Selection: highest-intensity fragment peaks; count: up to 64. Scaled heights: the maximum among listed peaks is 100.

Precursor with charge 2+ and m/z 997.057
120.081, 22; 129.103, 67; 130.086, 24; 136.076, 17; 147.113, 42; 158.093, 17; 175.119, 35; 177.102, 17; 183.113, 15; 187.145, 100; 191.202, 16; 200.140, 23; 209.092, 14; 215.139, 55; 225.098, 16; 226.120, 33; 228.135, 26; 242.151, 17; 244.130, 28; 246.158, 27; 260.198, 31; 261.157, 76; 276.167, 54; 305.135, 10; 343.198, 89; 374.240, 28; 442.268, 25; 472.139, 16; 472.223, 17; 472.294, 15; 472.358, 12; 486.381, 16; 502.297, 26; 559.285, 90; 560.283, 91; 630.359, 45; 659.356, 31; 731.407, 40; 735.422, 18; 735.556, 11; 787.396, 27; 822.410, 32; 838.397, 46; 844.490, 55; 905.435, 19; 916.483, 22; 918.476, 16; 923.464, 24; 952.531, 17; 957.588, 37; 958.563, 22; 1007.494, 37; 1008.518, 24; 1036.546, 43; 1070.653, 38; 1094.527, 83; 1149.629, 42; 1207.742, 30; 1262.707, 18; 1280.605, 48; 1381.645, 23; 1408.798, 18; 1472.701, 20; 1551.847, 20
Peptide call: TIQVE[Methyl]NSHLILTGAGALNK
Posterior probability: 90%
Explained intensity: 47%
Cleavages seen: 13 of 18
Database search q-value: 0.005
Protein: Acetyl-CoA carboxylase 1 (ACACA, Q13085)
Residues the ladder does not order: T1-I2, N6-H8, G13-A14, G15-A16
Fragment annotation: {"187.145": "a2", "343.198": "b3", "261.157": "y2", "129.103": "y1-H2O", "215.139": "b2", "844.490": "y9", "630.359": "y7", "1036.546": "b9", "1149.629": "b10", "147.113": "y1", "731.407": "y8", "1070.653": "y11", "374.240": "y3", "244.130": "y2-NH3", "502.297": "y5", "228.135": "int(QV)", "442.268": "b4", "923.464": "b8", "130.086": "y1-NH3", "200.140": "int(QV-CO)", "1551.847": "y15", "1262.707": "b11", "1408.798": "y14", "242.151": "int(IQ)", "225.098": "int(SH)"}

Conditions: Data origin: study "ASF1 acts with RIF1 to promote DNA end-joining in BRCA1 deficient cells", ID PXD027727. organism=Homo sapiens. Sample details: strain: HEK293T; material: cells; genotype: SFB tag knock-in at endogenous RIF1 N-terminus; treatment: bait: SFB-RIF1; extract: soluble fraction, tandem affinity purification. The protein sample was treated with trypsin for digestion. Tandem mass spectra were obtained on Q Exactive HF by means of HCD fragmentation.